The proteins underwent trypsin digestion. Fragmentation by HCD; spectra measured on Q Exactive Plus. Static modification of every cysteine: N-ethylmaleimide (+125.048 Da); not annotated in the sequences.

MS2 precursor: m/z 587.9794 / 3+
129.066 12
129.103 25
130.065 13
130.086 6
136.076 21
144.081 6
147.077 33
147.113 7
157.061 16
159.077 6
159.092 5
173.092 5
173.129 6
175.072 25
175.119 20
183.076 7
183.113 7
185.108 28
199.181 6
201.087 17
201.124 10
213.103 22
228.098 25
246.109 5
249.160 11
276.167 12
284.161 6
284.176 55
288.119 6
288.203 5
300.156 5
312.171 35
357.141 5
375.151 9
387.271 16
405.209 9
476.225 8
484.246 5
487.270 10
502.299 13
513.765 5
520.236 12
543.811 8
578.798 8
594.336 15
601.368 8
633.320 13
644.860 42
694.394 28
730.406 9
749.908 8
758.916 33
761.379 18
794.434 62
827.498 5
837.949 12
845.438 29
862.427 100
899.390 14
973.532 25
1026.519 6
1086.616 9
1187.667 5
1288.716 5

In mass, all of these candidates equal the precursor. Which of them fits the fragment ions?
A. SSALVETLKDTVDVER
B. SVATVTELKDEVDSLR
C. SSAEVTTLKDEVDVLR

C, that is, SSAEVTTLKDEVDVLR.

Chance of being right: 99%
Peak labels:
147.077 → a2
157.061 → b2-H2O
159.077 → internal SA
173.092 → internal AE-CO
173.129 → internal VT-CO
175.072 → b2
175.119 → y1
183.076 → internal AE-H2O
183.113 → internal VT-H2O
201.087 → internal AE
201.124 → internal VT
228.098 → b3-H2O
246.109 → b3
288.119 → internal SAE
288.203 → y2
300.156 → internal AEV
357.141 → b4-H2O
375.151 → b4
387.271 → y3
487.270 → y8^2+
502.299 → y4
543.811 → y9^2+
594.336 → y10^2+
601.368 → y5
644.860 → y11^2+
694.394 → y12^2+
730.406 → y6
749.908 → y13-H2O^2+
758.916 → y13^2+
794.434 → y14^2+
837.949 → y15^2+
845.438 → y7
973.532 → y8
1086.616 → y9
1187.667 → y10
1288.716 → y11